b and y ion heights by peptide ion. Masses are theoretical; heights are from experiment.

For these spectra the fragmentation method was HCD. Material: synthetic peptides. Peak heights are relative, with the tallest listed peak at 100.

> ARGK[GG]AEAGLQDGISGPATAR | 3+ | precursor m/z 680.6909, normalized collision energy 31
<pre>
659.347 , 100 "y7"
944.480 , 42 "y10"
572.315 , 36 "y6"
829.453 , 30 "y9"
968.527 , 24 "b9"
634.821 , 17 "b12 2+"
515.294 , 16 "y5"
855.443 , 14 "b8"
1072.538 , 14 "y11"
798.422 , 12 "b7"
484.767 , 10 "b9 2+"
548.797 , 10 "b10 2+"
606.310 , 10 "b11 2+"
727.385 , 10 "b6"
772.431 , 10 "y8"
691.363 , 6 "b13 2+"
258.150 , 5 "y5 2+"
598.342 , 5 "b5"
1268.634 , 5 "b12"
1096.586 , 4 "b10"
175.119 , 3 "y1"
347.204 , 3 "y3"
399.714 , 3 "b7 2+"
1211.613 , 3 "b11"
246.156 , 2 "y2"
428.225 , 2 "b8 2+"
527.305 , 2 "b4"
536.773 , 2 "y11 2+"
734.879 , 2 "b14 2+"
228.146 , 1 "b2"
330.177 , 1 "y7 2+"
763.390 , 1 "b15 2+"
1242.644 , 1 "y13"
</pre>

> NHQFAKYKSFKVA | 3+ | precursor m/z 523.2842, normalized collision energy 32
<pre>
252.109 , 100 "b2"
690.365 , 45 "b11 2+"
189.123 , 41 "y2"
380.168 , 28 "b3"
527.236 , 24 "b4"
598.273 , 20 "b5"
626.317 , 19 "b10 2+"
551.319 , 17 "y5"
679.414 , 16 "y6"
658.872 , 15 "y11 2+"
594.842 , 10 "y10 2+"
889.432 , 10 "b7"
317.218 , 7 "y3"
</pre>

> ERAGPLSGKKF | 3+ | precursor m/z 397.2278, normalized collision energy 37
<pre>
414.210 , 100 "b4"
294.181 , 13 "y2"
566.330 , 8 "y5"
256.135 , 6 "b5 2+"
624.346 , 4 "b6"
286.151 , 3 "b2"
479.298 , 3 "y4"
166.086 , 2 "y1"
357.188 , 2 "b3"
422.276 , 2 "y3"
511.262 , 2 "b5"
207.608 , 1 "b4 2+"
283.668 , 1 "y5 2+"
679.414 , 1 "y6"
</pre>

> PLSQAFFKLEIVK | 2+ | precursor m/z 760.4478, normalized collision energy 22
<pre>
655.379 , 100 "y11 2+"
687.395 , 42 "b12 2+"
147.113 , 38 "y1"
1309.751 , 24 "y11"
1023.624 , 23 "y8"
1094.661 , 23 "y9"
1373.783 , 22 "b12"
246.181 , 20 "y2"
426.235 , 20 "b4"
644.340 , 20 "b6"
711.921 , 18 "y12 2+"
1274.714 , 16 "b11"
1161.630 , 12 "b10"
876.555 , 11 "y7"
359.265 , 10 "y3"
497.272 , 10 "b5"
791.409 , 9 "b7"
211.144 , 8 "b2"
601.392 , 7 "y5"
637.861 , 7 "b11 2+"
</pre>